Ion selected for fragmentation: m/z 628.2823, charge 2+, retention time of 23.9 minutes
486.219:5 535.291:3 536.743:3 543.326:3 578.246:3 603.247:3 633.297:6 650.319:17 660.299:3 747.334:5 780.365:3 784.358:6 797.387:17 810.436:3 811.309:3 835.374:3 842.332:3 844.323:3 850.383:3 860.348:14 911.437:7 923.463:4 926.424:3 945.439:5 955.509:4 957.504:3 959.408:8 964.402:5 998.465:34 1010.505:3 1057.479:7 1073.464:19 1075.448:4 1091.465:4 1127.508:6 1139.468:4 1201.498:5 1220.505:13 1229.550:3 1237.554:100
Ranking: {"QESNFDRVNF": "99%"}
Precursor error: -10.2 ppm
Share of listed intensity explained: 39%
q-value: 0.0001
Protein's organism: Homo sapiens
Order not fixed by the main ion series: R7-F10
Ions assigned: 535.29 y4; 536.74 b9-H2O 2+; 633.30 y5-NH3; 650.32 y5; 780.37 y6-NH3; 797.39 y6; 860.35 b7-NH3; 911.44 y7; 959.41 b8-NH3; 998.47 y8; 1073.46 b9-NH3; 1127.51 y9

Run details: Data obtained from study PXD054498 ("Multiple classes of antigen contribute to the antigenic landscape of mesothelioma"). The sample analysed here came from Homo sapiens. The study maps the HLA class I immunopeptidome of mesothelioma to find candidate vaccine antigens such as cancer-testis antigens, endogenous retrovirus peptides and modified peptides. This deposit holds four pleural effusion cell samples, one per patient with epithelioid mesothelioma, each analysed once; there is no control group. Conditions of this sample: material: pleural effusion cells; clinical group: epithelioid malignant pleural mesothelioma; extract: HLA class I peptides (W6/32 immunoprecipitation). These peptides were analyzed without prior protease digestion. Acquisition instrument: Bruker Daltonics timsTOF series.